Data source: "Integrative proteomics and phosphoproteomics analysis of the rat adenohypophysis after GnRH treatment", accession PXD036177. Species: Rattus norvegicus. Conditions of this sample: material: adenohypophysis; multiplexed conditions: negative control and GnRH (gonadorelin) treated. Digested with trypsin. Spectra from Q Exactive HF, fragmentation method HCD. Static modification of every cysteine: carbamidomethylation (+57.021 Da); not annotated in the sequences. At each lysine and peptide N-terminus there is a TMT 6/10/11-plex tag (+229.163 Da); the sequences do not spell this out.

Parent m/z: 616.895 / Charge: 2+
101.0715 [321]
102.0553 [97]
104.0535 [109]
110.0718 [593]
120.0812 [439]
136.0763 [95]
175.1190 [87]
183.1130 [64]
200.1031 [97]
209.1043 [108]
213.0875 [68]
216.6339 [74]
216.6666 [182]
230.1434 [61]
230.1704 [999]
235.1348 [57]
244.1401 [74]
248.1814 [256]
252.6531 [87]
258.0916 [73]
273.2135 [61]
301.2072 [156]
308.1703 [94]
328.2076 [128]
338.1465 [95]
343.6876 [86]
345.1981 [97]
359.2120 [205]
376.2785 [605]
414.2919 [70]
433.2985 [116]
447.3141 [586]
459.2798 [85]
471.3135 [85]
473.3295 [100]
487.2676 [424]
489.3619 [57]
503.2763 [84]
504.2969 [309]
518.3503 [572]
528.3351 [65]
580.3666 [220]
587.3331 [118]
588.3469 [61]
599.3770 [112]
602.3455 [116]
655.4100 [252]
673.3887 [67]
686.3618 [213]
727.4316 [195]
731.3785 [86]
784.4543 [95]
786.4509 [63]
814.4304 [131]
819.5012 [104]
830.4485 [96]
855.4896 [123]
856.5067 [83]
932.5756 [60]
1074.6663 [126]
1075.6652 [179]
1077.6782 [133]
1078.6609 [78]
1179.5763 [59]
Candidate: AIGMALAK (firm)
Theoretical neutral mass: 1231.7728 Da
Species: Rattus norvegicus
Neutral mass: 1231.775 Da
Residues whose order the peaks leave open: none
Assigned peaks: 104.0535 [Imm-M]; 230.1704 [cleaved tag]; 273.2135 [a1]; 301.2072 [b1]; 376.2785 [y1]; 414.2919 [b2]; 447.3141 [y2]; 471.3135 [b3]; 602.3455 [b4]; 673.3887 [b5]; 819.5012 [y6]; 932.5756 [y7]